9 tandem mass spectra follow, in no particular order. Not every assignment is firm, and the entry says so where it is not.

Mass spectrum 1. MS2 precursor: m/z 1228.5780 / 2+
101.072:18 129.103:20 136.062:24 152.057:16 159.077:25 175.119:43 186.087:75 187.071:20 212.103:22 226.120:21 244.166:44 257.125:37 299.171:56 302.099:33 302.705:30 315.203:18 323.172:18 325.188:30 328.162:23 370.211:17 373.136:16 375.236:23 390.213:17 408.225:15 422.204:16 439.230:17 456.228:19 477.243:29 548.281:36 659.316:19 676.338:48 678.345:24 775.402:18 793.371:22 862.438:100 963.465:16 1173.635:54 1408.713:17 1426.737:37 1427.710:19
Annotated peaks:
y1 175.119
y3 390.213
y4 477.243
y5 548.281
y6 676.338
y7 775.402
y8 862.438
y11 1173.635
b2 186.087
b3 299.171
b7 659.316
y14-H3PO4 1426.737
internal AS 159.077
immonium Q 101.072
Proposed peptide: GQLMASAATTPSS[Phospho]PTISVQASTNR (70%); or GQLMASAATTPS[Phospho]SPTISVQASTNR (15%); or GQLMASAATT[Phospho]PSSPTISVQASTNR (5%)
Positional isomers that this scan does not fully resolve.
Protein's organism: Neurospora crassa

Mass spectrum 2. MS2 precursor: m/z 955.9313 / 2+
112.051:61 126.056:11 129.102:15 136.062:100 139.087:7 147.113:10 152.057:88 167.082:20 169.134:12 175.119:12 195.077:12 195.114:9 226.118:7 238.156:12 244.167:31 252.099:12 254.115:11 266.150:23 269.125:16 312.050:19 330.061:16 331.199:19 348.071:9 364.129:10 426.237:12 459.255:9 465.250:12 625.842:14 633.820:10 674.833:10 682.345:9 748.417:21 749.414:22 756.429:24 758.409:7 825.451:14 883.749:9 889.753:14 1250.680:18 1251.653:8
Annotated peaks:
y1 147.113
y2 244.167
y3 331.199
y4 459.255
y7 756.429
y12(2+) 674.833
y1-H2O 129.102
y8-H3PO4 825.451
y12-H3PO4 1250.680
y12-H3PO4(2+) 625.842
b3-H3PO4 269.125
b5-H3PO4 465.250
internal S[Phospho]PV 364.129
internal PEAK 426.237
Proposed peptide: AQS[Phospho]PVPEAKS[Phospho]PTVQSPK (90%)
Elemental formula: C76H129N21O32P2
Matched intensity: 28%
Protein's organism: Neurospora crassa

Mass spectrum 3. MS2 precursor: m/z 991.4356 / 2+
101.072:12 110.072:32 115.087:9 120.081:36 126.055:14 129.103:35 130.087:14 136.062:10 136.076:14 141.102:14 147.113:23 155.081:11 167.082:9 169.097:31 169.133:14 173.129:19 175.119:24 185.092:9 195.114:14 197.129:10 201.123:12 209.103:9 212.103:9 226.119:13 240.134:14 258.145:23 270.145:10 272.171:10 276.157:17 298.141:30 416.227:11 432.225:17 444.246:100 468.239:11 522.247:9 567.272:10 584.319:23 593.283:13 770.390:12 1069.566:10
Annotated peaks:
y1 147.113
y2 276.157
y4 444.246
y1-H2O 129.103
y1-NH3 130.087
y2-H2O 258.145
y11-NH3(2+) 593.283
b2-H3PO4 185.092
internal PAE 298.141
immonium H 110.072
immonium F 120.081
Proposed peptide: T[Phospho]TFAHAAEDGMLNVPAEK (45%); or TT[Phospho]FAHAAEDGMLNVPAEK (15%)
Positional isomers that this scan does not fully resolve.

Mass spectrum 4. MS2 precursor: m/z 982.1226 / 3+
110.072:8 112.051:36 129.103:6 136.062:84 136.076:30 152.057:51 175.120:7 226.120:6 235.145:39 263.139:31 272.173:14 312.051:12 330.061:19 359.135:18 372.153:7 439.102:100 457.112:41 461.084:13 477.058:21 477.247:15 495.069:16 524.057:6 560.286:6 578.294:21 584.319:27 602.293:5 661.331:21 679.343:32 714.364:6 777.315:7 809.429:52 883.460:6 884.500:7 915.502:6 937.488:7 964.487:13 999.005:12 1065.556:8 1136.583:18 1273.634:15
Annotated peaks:
y1 175.120
y2 272.173
y5 584.319
y7 809.429
y8 937.488
y9 1065.556
y10 1136.583
y11 1273.634
y17(2+) 964.487
b2 263.139
y10-NH3(2+) 560.286
y18-H3PO4(2+) 999.005
a2 235.145
immonium H 110.072
immonium Y 136.076
Proposed peptide: YVTSNSPTS[Phospho]PTTVQQHAQQPQPSQPR (70%); or YVTSNS[Phospho]PTSPTTVQQHAQQPQPSQPR (10%)
Positional isomers that this scan does not fully resolve.
Protein's organism: Neurospora crassa

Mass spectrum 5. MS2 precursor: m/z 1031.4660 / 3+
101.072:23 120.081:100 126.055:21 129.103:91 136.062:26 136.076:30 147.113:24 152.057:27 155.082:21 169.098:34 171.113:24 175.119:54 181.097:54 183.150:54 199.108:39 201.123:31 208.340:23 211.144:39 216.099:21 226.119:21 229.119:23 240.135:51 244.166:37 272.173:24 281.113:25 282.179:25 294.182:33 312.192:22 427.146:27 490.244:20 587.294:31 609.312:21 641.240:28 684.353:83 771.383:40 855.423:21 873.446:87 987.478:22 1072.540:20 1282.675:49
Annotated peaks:
y1 175.119
y4 490.244
y5 587.294
y6 684.353
y7 771.383
b2(2+) 129.103
immonium Q 101.072
immonium Y 136.076
Proposed peptide: KKSISDLSEDSYAQSATT[Phospho]NNTSPPPSMR (15%); or KKSISDLSEDSYAQSATTNNT[Phospho]SPPPSMR (10%); or KKSISDLSEDSYAQSAT[Phospho]TNNTSPPPSMR (10%); or KKSISDLSEDSYAQS[Phospho]ATTNNTSPPPSMR (5%)
Positional isomers that this scan does not fully resolve.

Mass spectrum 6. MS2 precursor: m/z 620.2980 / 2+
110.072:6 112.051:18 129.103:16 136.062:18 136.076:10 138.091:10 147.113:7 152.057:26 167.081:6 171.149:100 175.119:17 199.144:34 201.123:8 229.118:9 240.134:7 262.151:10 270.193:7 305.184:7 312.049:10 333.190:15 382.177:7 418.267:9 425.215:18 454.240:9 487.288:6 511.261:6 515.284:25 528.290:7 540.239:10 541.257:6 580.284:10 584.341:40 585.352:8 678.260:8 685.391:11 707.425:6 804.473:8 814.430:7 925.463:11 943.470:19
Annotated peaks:
y1 147.113
y3 305.184
y4 418.267
b2 199.144
y1-H2O 129.103
y5-H3PO4 487.288
y6-H3PO4 584.341
y7-H3PO4 685.391
y8-H3PO4 814.430
y9-H3PO4 943.470
a2 171.149
internal VE-CO 201.123
internal VE 229.118
Proposed peptide: VVEETPS[Phospho]LGTK (95%)
Elemental formula: C50H87N12O22P
Matched intensity: 48%
Protein's organism: Neurospora crassa

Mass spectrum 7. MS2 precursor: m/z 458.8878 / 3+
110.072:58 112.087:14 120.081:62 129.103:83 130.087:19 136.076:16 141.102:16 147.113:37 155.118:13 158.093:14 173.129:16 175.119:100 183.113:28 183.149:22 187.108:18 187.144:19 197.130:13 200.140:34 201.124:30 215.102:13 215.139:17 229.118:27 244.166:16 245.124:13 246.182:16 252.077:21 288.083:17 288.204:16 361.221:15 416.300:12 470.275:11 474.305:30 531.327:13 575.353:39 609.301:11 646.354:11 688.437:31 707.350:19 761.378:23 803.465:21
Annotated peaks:
y1 175.119
y2 288.204
y3 416.300
y4 531.327
y5 646.354
y6 761.378
y1-NH3 158.093
a2 200.140
internal GDD 288.083
immonium R-NH3 112.087
Proposed peptide: NLGDDVDDDKLR (99%)
Elemental formula: C55H91N17O24
Matched intensity: 25%
Protein's organism: Neurospora crassa

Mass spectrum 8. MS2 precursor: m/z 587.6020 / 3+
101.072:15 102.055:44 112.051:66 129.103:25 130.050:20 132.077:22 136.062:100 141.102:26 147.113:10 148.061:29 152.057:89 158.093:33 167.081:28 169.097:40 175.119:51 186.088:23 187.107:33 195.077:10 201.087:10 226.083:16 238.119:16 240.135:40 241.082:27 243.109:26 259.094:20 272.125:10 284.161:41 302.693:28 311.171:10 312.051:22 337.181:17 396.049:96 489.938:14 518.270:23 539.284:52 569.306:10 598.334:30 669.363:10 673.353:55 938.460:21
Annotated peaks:
y1 147.113
y7 673.353
y7(2+) 337.181
b2 186.088
b3 243.109
y1-H2O 129.103
b3-NH3 226.083
a2 158.093
immonium Q 101.072
immonium E 102.055
Proposed peptide: NAGDVQAPS[Phospho]PAPGATAEK (60%)

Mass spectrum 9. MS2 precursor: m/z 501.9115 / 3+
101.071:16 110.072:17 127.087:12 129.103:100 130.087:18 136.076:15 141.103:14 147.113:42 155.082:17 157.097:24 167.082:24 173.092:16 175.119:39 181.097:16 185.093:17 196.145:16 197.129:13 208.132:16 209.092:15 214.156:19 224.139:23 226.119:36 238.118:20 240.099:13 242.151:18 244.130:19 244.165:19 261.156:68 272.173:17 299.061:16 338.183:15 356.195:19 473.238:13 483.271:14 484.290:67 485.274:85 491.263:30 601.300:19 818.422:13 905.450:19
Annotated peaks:
y1 147.113
y7 818.422
b2 155.082
y1-H2O 129.103
y1-NH3 130.087
y3-NH3(2+) 173.092
y4-NH3 473.238
y5-NH3 601.300
b6-H3PO4 491.263
a2 127.087
immonium Q 101.071
Proposed peptide: GPVS[Phospho]PAPSIQQQSK (85%)
Elemental formula: C61H103N18O24P
Matched intensity: 29%
Protein's organism: Neurospora crassa

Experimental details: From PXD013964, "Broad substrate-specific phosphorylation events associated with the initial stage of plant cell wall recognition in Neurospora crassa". Sample organism: Neurospora crassa. Peptides were produced with trypsin as the protease. Spectra were acquired on Q Exactive.